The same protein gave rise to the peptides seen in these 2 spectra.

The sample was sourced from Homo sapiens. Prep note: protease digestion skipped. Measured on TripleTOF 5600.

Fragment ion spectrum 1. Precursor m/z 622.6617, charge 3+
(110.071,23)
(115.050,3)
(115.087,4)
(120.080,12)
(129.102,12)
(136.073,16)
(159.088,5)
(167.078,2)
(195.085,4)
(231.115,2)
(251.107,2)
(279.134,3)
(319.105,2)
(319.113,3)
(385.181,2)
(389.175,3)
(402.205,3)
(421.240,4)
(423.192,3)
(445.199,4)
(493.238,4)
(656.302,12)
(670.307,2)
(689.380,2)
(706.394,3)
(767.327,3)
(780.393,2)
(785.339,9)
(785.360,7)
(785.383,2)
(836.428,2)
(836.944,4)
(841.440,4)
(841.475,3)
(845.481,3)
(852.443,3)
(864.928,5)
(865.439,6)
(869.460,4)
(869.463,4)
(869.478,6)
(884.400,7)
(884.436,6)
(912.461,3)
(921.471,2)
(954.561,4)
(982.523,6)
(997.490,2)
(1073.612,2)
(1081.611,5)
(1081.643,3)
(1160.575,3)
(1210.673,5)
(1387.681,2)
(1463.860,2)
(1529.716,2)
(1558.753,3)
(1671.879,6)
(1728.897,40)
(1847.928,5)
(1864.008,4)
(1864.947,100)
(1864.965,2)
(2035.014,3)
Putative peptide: HGLIREYIVEYSRSGS 0.99
Peak assignments:
110.071 → H immonium
136.073 → Y immonium
195.085 → b2+
389.175 → y4-NH3+
421.240 → b4+
493.238 → y5+
656.302 → y6+
689.380 → b6-NH3+
706.394 → b6+
767.327 → y7-H2O+
785.339 → y7+
836.428 → y14++
836.944 → y14++ isotope
841.475 → a7+
852.443 → b14++
864.928 → y15++
865.439 → y15++ isotope
869.463 → b7+
884.400 → y8+
954.561 → a8+
982.523 → b8+
997.490 → y9+
1081.611 → b9+
1160.575 → y10+
1210.673 → b10+
1558.753 → y13+
1671.879 → y14+
1728.897 → y15+

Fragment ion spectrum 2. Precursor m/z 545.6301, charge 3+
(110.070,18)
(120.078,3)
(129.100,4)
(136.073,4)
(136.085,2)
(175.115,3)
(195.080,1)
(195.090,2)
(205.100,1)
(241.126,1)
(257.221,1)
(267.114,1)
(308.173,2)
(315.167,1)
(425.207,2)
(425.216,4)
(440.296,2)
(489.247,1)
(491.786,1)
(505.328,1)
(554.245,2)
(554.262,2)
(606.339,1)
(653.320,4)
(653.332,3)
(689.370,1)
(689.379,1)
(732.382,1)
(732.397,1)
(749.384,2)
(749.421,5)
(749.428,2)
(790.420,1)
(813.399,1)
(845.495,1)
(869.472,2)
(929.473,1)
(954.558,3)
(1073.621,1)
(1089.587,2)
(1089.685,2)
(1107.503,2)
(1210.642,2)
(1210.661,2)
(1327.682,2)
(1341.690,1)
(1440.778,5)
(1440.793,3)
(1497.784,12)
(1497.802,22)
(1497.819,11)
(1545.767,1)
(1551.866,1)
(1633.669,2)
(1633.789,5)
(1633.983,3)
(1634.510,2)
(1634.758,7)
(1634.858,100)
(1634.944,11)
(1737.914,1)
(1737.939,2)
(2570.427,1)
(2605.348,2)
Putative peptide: HGLIREYIVEYSR 0.99
Peak assignments:
110.070 → H immonium
136.073 → Y immonium
175.115 → y1+
195.090 → b2+
308.173 → b3+
425.216 → y3+
440.296 → int GLIR
491.786 → b8++
554.262 → y4+
653.320 → y5+
689.370 → b6-NH3+
749.384 → y6-NH3+
749.421 → y12++
869.472 → b7+
929.473 → y7+
1210.661 → b10+
1327.682 → y10+
1440.778 → y11+
1497.802 → y12+
1634.858 → precursor+

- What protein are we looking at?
  Sortilin-related receptor (SORL1, Q92673).